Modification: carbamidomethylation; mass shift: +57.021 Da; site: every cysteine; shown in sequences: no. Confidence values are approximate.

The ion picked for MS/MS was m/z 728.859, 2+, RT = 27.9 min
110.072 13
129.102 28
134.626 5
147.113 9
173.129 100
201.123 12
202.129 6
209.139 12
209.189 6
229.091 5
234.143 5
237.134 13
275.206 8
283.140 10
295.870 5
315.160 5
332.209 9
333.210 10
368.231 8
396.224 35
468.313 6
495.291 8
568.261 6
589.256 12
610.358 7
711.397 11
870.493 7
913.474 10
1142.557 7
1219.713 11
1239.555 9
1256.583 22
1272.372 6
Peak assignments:
- a2, 173.13
- y1-H2O, 129.10
- y10, 1256.58
- b2, 201.12
- y5, 711.40
- y7, 913.47
- y1, 147.11
- y10-NH3, 1239.56
- y2, 275.21
- y9, 1142.56
Interpretation: SINNDTTYCIKK
Confidence: 99%
Molecular formula: C61H101N17O22S
Cleavages seen: 6 of 11
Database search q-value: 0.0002
Protein's organism: Homo sapiens
Observed mass: 1455.703 Da

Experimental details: The specimen is from Homo sapiens. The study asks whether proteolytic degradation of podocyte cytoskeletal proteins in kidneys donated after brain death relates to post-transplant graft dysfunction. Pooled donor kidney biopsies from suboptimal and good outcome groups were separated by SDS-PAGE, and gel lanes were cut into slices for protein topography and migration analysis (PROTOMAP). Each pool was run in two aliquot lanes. Conditions of this sample: run type: fraction series; material: kidney cortex biopsy, pooled; fraction: gel slice 17. Proteins were cut into peptides with trypsin. Data were collected on Q Exactive HF.